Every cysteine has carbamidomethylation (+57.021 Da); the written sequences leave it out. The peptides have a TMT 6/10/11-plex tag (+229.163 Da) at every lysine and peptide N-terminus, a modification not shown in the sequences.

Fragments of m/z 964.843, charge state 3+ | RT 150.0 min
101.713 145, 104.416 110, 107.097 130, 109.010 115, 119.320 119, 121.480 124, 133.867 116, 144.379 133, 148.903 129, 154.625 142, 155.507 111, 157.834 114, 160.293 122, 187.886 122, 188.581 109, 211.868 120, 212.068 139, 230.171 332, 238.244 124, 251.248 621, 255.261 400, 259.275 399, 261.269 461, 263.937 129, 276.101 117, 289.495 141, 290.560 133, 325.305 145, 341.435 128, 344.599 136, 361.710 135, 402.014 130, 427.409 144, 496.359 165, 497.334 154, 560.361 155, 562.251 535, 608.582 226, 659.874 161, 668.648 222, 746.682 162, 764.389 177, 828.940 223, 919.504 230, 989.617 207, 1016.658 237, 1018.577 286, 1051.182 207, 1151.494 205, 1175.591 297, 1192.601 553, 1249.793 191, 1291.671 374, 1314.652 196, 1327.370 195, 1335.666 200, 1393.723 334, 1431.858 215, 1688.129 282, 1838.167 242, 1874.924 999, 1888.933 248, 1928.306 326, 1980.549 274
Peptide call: GCDKVPGAWATVNGQNVTLFGSR, 60%
Neutral mass: 2891.507 Da
Ions assigned: 1874.924 [y18]; 1192.601 [y11]; 562.251 [b3]; 1291.671 [y12]; 230.171 [cleaved tag]; 1175.591 [y11-NH3]; 1018.577 [b5]; 919.504 [b4]

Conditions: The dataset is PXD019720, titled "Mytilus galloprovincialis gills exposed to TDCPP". Source species: Mytilus galloprovincialis. Conditions of this sample: run type: fraction series; material: gills; mixed conditions: control, solvent control (acetone) and TDCPP 10 µg/L at 7 and 28 days; extract: high pH reversed-phase peptide fraction; fraction: fraction 8. The enzyme used for digestion was trypsin. Source instrument: LTQ Orbitrap Elite.